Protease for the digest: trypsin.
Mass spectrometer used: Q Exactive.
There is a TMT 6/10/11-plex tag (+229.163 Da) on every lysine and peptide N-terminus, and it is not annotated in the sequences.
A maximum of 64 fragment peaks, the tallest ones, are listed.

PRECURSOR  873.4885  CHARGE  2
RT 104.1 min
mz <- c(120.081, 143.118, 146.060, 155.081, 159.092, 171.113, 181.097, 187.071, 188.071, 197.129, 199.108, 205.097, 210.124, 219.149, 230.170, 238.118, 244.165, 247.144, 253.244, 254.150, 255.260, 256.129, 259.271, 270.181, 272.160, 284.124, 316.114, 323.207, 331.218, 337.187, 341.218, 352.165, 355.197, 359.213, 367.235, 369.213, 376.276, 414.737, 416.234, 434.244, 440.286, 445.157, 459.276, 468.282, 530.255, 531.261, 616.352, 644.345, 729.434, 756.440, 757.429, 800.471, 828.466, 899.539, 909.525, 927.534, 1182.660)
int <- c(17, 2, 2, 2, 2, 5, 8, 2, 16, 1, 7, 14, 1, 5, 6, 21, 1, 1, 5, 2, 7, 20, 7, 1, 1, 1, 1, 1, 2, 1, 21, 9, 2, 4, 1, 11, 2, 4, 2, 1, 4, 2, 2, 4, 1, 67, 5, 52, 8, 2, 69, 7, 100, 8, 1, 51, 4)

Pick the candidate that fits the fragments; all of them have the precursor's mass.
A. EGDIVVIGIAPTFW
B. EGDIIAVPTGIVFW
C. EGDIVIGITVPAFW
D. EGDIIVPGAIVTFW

Candidate B, EGDIIAVPTGIVFW. How many b and y ions does each candidate match? 6 for A, 10 for B, 6 for C and 7 for D.

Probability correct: 0.99
What each peak is:
| m/z | ion |
|---|---|
| 205.097 | y1 |
| 352.165 | y2 |
| 359.213 | b1 |
| 416.234 | b2 |
| 531.261 | b3 |
| 644.345 | b4 |
| 757.429 | b5 |
| 828.466 | b6 |
| 927.534 | b7 |
| 1182.660 | b10 |
| 909.525 | b7-H2O |
| 331.218 | a1 |
| 616.352 | a4 |
| 729.434 | a5 |
| 800.471 | a6 |
| 899.539 | a7 |
| 143.118 | internal-AV-CO |
| 171.113 | internal-AV |
| 181.097 | internal-PT-H2O |
| 197.129 | internal-VP |
| 199.108 | internal-PT |
| 219.149 | internal-VF-CO |
| 238.118 | internal-PTG-H2O |
| 247.144 | internal-VF |
| 254.150 | internal-TGI-H2O |
| 256.129 | internal-PTG |
| 270.181 | internal-GIV |
| 272.160 | internal-TGI |
| 355.197 | internal-VPTG |
| 369.213 | internal-AVPT |
| 468.282 | internal-PTGIV |
| 120.081 | immonium F |
| 159.092 | immonium W |
| 230.170 | tag ion |